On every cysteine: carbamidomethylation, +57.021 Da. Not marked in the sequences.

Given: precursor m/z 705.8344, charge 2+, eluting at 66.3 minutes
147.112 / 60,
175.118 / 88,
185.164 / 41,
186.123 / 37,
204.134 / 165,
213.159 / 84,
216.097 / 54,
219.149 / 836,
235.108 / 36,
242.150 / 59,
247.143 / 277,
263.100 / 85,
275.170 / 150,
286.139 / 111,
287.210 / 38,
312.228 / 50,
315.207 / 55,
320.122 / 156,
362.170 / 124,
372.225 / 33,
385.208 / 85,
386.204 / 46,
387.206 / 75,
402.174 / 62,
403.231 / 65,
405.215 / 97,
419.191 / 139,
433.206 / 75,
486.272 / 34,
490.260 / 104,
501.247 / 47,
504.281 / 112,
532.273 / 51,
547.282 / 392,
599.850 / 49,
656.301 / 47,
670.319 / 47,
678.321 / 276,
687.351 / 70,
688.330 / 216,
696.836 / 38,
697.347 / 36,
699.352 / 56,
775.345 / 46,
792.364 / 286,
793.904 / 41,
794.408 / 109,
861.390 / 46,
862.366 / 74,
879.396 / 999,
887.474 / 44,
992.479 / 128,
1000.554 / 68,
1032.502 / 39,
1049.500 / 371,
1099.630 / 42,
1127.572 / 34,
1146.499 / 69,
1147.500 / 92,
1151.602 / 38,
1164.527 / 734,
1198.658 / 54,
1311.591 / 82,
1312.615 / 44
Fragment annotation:
147.112 y1+ +K
204.134 y2+ +G
275.170 y3+ +A
403.231 y4+ +Q
490.260 y5+ +S
547.282 y6+ +G
678.321 y7+ +M
792.364 y8+ +N
879.396 y9+ +S
992.479 y10+ +L
1049.500 y11+ +G
1164.527 y12+ +D
1311.591 y13+ +F
656.301 y13++
247.143 b2+ +VF
362.170 b3+ +D
419.191 b4+ +G
532.273 b5+ +L
186.123 y2-H2O+
386.204 y4-NH3+
775.345 y8-NH3+
861.390 y9-H2O+
862.366 y9-NH3+
1147.500 y12-NH3+
219.149 a2+
504.281 a5+
696.836 precursor-H2O++
216.097 int. SQ
235.108 int. FD-CO
263.100 int. FD
286.139 int. DGL
320.122 int. FDG
433.206 int. FDGL
Likeliest peptide: VFDGLSNMGSQAGK
Chance of being right: 99%
Formula: C59H95N17O21S
Calculated monoisotopic mass: 1409.6609 Da
Error: -4.7 ppm
Intensity explained: 77%
Backbone bonds with an ion: 13 of 13
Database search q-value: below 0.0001
Observed mass: 1409.654 Da
Residues the ladder does not order: none

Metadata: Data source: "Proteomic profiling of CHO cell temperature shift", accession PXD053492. The sample was obtained from Cricetulus griseus. Conditions of this sample: strain: CHO-K1 (monoclonal antibody producing); material: cells; medium: SFM-II; treatment: temperature shift to 31 °C. The protease here was trypsin. The instrument in this experiment was Orbitrap Eclipse; ions were fragmented by HCD.